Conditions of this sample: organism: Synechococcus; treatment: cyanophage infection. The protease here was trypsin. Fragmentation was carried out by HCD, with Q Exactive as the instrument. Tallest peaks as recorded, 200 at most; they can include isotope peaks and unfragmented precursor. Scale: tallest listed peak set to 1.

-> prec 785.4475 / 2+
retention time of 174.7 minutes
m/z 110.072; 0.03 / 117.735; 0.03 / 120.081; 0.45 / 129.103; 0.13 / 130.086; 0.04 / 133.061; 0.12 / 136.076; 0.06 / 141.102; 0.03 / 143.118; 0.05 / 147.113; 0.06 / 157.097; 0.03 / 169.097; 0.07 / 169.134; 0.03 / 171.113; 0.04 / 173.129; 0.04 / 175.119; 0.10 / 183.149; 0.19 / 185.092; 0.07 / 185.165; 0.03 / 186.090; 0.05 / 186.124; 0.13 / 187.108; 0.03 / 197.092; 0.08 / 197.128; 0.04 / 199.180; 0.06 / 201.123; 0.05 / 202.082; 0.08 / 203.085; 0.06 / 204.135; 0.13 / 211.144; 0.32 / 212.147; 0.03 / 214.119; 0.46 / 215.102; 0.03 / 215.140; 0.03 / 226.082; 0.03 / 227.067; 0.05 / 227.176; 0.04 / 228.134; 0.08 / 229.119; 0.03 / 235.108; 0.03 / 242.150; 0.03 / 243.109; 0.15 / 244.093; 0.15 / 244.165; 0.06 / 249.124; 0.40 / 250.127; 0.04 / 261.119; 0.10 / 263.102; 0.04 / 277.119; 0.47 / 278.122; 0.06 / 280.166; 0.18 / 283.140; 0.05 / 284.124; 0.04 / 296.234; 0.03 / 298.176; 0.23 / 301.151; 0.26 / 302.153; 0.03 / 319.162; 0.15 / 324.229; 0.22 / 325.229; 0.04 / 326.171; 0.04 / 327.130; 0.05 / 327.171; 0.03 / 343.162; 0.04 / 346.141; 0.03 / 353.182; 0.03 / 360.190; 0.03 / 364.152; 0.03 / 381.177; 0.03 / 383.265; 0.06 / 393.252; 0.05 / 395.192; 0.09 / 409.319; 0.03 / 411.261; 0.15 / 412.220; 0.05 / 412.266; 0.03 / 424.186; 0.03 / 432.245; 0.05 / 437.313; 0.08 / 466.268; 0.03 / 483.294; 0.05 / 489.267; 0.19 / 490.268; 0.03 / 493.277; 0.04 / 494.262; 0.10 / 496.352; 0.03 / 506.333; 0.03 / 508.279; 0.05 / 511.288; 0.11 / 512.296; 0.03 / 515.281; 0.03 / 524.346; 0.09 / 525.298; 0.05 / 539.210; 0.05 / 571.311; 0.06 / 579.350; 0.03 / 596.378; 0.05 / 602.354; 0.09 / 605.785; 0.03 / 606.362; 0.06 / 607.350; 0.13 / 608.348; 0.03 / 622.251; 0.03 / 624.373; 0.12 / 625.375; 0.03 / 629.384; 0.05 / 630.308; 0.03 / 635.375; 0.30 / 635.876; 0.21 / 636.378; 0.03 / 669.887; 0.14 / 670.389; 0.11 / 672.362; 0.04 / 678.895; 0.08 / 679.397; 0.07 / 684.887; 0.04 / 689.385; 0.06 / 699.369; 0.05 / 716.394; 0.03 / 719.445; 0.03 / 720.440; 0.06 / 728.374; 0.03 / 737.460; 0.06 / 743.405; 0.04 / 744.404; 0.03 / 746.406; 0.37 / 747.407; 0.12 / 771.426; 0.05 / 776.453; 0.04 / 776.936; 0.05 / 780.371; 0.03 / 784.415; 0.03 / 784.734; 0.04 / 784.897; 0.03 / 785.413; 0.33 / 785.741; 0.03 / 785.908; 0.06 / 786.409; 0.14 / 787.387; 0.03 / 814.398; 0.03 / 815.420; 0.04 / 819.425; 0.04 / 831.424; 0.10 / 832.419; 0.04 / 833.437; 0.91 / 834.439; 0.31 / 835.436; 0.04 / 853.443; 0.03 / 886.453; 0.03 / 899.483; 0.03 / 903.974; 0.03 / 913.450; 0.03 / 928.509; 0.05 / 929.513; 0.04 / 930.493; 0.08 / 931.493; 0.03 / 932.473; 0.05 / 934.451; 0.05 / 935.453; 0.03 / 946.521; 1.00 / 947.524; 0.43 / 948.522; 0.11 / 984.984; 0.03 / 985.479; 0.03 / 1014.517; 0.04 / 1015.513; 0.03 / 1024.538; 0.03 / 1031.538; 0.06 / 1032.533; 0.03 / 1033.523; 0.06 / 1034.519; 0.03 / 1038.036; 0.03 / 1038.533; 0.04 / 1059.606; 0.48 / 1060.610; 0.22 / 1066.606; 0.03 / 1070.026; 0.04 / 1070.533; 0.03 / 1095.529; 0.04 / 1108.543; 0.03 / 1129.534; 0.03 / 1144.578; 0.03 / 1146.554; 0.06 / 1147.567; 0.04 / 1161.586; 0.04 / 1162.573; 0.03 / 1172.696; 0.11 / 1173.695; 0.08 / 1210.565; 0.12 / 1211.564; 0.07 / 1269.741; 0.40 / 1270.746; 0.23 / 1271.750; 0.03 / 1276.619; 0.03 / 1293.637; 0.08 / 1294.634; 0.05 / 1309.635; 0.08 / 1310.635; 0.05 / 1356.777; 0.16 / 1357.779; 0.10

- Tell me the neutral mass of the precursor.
  Neutral mass = 2 × (m/z − 1.00728) = 1568.880 Da.

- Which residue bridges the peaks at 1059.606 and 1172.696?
  Gap: 113.090 | Match: leucine or isoleucine (L/I) | Residue mass: 113.084

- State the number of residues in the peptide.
  The peptide has 16 residues.

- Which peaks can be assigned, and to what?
  147.11: y1 +K; 204.14: y2 +G; 319.16: y3 +D; 432.25: y4 +L; 489.27: y5 +G; 602.35: y6 +L; 689.39: y7 +S; 746.41: y8 +G; 833.44: y9 +S; 946.52: y10 +I; 1059.61: y11 +I; 1172.70: y12 +L; 1269.74: y13 +P; 635.38: y13^2; 1356.78: y14 +S; 678.90: y14^2; 214.12: b2 +VN; 301.15: b3 +S; 511.29: b5 +PL; 624.37: b6 +I; 737.46: b7 +I; 129.10: y1-H2O; 130.09: y1-NH3; 187.11: y2-NH3; 672.36: y7-NH3; 815.42: y9-H2O; 928.51: y10-H2O; 669.89: y14-H2O^2; 197.09: b2-NH3; 283.14: b3-H2O; 284.12: b3-NH3; 381.18: b4-NH3; 493.28: b5-H2O; 494.26: b5-NH3; 606.36: b6-H2O; 607.35: b6-NH3; 719.45: b7-H2O; 186.12: a2; 483.29: a5; 596.38: a6; 776.94: prec-NH3^2; 143.12: int(LG-CO); 157.10: int(SP-CO); 171.11: int(LG); 173.13: int(IS-CO); 183.15: int(PL-CO); 185.09: int(SP); 199.18: int(LI-CO); 201.12: int(IS); 202.08: int(NS); 211.14: int(PL); 227.18: int(LI); 229.12: int(LD); 280.17: int(SPL-H2O); 298.18: int(SPL); 324.23: int(PLI); 343.16: int(GLDG); 411.26: int(SPLI); 412.22: int(NSPL); 437.31: int(PLII); 524.35: int(PLIIS); 212.15: int(PL) M+1; 302.15: b3 M+1; 325.23: int(PLI) M+1; 412.27: int(SPLI) M+1; 490.27: y5 M+1; 512.30: b5 M+1; 608.35: b6-NH3 M+1; 625.38: b6 M+1; 635.88: y13^2 M+1; 636.38: y13^2 M+2; 670.39: y14-H2O^2 M+1; 679.40: y14^2 M+1; 747.41: y8 M+1; 834.44: y9 M+1; 835.44: y9 M+2; 929.51: y10-H2O M+1; 947.52: y10 M+1; 948.52: y10 M+2; 1060.61: y11 M+1; 1173.70: y12 M+1; 1270.75: y13 M+1; 1271.75: y13 M+2; 1357.78: y14 M+1

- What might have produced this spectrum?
  VNSPLIISGSLGLDGK, probability 99%
Likely also present: FEFDTVDKLDVQN, 2+, precursor 785.37. Ions: 133.06: y1; 261.12: y2; 277.12: b2; 360.19: y3; 424.19: b3; 539.21: b4; 716.39: y6; 831.42: y7; 930.49: y8; 1031.54: y9; 1210.57: b10; 1293.64: y11; 1309.64: b11